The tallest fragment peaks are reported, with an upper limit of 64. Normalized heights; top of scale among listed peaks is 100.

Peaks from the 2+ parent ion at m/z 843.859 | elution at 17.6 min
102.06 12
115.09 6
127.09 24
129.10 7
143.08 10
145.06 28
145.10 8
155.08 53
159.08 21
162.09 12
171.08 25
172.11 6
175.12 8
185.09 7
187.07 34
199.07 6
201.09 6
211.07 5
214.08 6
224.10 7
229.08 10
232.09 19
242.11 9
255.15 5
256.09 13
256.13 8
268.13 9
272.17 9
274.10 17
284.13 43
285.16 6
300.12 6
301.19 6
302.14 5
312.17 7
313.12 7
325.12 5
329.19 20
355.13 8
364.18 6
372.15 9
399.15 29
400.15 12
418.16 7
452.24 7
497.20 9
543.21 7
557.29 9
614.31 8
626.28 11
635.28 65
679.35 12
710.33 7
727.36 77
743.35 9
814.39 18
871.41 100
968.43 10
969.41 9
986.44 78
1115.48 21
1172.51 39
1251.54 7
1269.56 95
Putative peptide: GESGSPGEN[Deamidated]GSP[Oxidation]GPMGPR - near certain, 99%
Modifications: deamidation on N9 and oxidation on P12; Molecular formula: C66H103N21O29S; Explained intensity: 87%; Taxon: Homo sapiens; Stretches of unproven order: G1-E2, G4-S5, P14-M15
Peak labels: 102.06 [immonium E], 127.09 [int. PG-CO], 143.08 [int. P[Oxidation]G-CO], 145.06 [int. SG], 155.08 [int. PG], 159.08 [a2], 171.08 [int. P[Oxidation]G], 175.12 [y1], 185.09 [int. SP], 187.07 [b2], 201.09 [int. SP[Oxidation]], 214.08 [int. SGS-H2O], 224.10 [int. GSP-H2O], 232.09 [int. SGS], 242.11 [int. GSP], 255.15 [y2-NH3], 256.09 [b3-H2O], 268.13 [int. P[Oxidation]GP], 272.17 [y2], 274.10 [b3], 284.13 [int. PGE], 312.17 [y3-NH3], 313.12 [b4-H2O], 329.19 [y3], 399.15 [int. PGEN[Deamidated]], 400.15 [b5-H2O], 418.16 [b5], 497.20 [b6-H2O], 543.21 [int. PGEN[Deamidated]GS], 557.29 [y5], 614.31 [y6], 626.28 [y13-H2O++], 635.28 [y13++], 710.33 [y7-NH3], 727.36 [y7], 814.39 [y8], 871.41 [y9], 968.43 [y10-H2O], 969.41 [y10-NH3], 986.44 [y10], 1115.48 [y11], 1172.51 [y12], 1251.54 [y13-H2O], 1269.56 [y13]

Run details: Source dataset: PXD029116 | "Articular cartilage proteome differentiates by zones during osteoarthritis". Biological source: Homo sapiens. Recorded for this sample: material: articular cartilage; extract: middle zone. The proteins underwent trypsin digestion. Data were collected on Q Exactive.